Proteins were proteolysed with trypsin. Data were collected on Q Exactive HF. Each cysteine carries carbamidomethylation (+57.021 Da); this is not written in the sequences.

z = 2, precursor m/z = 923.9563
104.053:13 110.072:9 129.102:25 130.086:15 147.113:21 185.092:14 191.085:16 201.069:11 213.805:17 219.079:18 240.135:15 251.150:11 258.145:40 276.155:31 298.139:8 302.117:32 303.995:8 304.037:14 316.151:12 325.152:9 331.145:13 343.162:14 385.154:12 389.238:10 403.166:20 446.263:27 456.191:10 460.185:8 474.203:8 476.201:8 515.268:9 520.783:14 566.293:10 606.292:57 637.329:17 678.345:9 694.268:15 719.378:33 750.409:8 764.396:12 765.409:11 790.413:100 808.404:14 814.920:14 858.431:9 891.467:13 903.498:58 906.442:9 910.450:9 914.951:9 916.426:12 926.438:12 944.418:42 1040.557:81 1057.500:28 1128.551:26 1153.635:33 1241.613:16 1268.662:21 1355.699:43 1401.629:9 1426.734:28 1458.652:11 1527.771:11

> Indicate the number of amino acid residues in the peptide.
Number of residues: 17.

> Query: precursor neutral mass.
The calculation (m/z − 1.00728) × 2 returns 1845.898 Da.

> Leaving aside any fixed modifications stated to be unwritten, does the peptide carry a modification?
No modifications to list.

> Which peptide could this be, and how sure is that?
MSTTASDIHIAICGIEK, probability 99%

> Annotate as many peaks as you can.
{"104.053": "Imm-M", "110.072": "Imm-H", "129.102": "y1-H2O", "130.086": "y1-NH3", "147.113": "y1", "191.085": "a2", "201.069": "b2-H2O", "219.079": "b2", "251.150": "IH internal", "258.145": "y2-H2O", "276.155": "y2", "298.139": "SDI-H2O internal", "302.117": "b3-H2O", "316.151": "SDI internal", "331.145": "ICG internal", "389.238": "y3", "403.166": "b4-H2O", "446.263": "y4", "460.185": "CGIE internal", "474.203": "b5-H2O", "520.783": "y9++", "606.292": "y5", "678.345": "y12++", "694.268": "b7", "719.378": "y6", "764.396": "y14++", "790.413": "y7", "814.920": "y15++", "858.431": "y16++", "903.498": "y8", "914.951": "p-H2O++", "916.426": "a9", "944.418": "b9", "1040.557": "y9", "1057.500": "b10", "1128.551": "b11", "1153.635": "y10", "1241.613": "b12", "1268.662": "y11", "1355.699": "y12", "1401.629": "b13", "1426.734": "y13", "1458.652": "b14", "1527.771": "y14"}

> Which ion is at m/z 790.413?
The annotation at m/z 790.413 is y7, which stands for the last 7 residues (AICGIEK), charge 1+.

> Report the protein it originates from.
Iron-sulfur cluster-binding protein (HCCG_01879, A0ABN0BCP2), residues 224 to 240 (shared; other genes: 1).